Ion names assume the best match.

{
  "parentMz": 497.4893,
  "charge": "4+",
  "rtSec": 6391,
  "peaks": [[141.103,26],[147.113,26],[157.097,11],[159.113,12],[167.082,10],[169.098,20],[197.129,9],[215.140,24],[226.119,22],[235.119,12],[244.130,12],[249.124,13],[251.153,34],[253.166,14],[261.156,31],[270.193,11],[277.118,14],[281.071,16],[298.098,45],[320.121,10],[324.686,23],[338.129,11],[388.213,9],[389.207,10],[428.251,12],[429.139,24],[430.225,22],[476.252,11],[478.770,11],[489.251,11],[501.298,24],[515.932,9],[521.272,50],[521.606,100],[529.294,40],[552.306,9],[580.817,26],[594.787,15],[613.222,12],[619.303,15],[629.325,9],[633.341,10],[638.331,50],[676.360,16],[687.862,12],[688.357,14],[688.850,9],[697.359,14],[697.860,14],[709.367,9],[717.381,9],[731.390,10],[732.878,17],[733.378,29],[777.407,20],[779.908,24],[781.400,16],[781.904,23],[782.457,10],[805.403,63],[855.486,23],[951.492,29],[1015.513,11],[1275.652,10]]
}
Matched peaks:
y1 +K: 147.113
y2 +N: 261.156
y4 +PM: 489.251
y7 +PRL: 855.486
y7²⁺: 428.251
y8²⁺ +T: 478.770
y9²⁺ +F: 552.306
y10²⁺ +G: 580.817
y11 +D: 1275.652
y11²⁺: 638.331
y12²⁺ +V: 687.862
y14²⁺ +PS: 779.908
y16³⁺ +C[+57.0215]H: 619.303
b3 +MC[+57.0215]H: 429.139
b5 +PS: 613.222
y2-NH3: 244.130
y11-H2O²⁺: 629.325
Proposed peptides:
  MC[+57.0215]HPSVDGFTPRLPMNK - 0.99
Elemental formula: C85H135N25O24S3
Theoretical neutral mass: 1985.9274 Da
Precursor mass error: +0.4 ppm
Share of listed intensity explained: 25%
Cleavages seen: 11 of 16
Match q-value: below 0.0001
Source protein: Carbamoyl-phosphate synthase [ammonia], mitochondrial (Cps1, Q8C196)
Location: 815-831
Measured neutral mass: 1985.928 Da
Order not fixed by the main ion series: C2-H3, P4-S5, P11-L13, P14-M15
Looks chimeric with: LRC[+57.0215]VFELPAENAKPHDVEINK, charge 5, m/z 496.66; its peaks: b2 270.193, b3 430.225, b4 529.294, b5 676.360, y6 717.381, b6 805.403, y8 951.492

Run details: The material is from Mus musculus. Proteins extracted in 4% SDS, acetone precipitated, reduced/alkylated, LysC/trypsin digested, SDB-RPS StageTip desalted; Easy nLC 1000 with 50 cm C18 column, 240 min gradient, Q Exactive Plus DDA top10 HCD; MaxQuant LFQ. Conditions of this sample: material: primary hepatocytes; genotype: liver-specific Cluh knockout. Proteins were subjected to digestion with trypsin. Tandem mass spectra were obtained by HCD.